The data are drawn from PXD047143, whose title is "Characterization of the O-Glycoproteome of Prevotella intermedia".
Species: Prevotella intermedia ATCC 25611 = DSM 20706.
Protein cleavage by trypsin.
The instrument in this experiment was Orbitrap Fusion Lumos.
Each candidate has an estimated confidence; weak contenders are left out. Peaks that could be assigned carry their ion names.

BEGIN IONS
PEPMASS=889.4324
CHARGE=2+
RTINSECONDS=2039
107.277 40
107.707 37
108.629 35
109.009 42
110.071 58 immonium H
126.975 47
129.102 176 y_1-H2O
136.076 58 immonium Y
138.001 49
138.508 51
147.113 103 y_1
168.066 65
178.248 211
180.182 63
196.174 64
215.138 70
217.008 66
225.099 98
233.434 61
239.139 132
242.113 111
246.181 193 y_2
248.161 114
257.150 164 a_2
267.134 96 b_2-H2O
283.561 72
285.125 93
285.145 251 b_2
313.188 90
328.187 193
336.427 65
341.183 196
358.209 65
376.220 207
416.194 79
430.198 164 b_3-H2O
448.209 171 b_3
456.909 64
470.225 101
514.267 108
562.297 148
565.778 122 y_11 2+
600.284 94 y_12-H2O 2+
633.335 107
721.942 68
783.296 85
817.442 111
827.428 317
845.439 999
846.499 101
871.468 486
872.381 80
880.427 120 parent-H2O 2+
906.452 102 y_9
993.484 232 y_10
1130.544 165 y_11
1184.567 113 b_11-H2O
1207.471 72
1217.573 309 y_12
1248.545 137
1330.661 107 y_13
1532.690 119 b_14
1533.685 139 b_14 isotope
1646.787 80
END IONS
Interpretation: (ac)-ELYISHSSGSVNTDVK (low, 60%) / something else (low, 40%)
Neutral mass: 1776.850 Da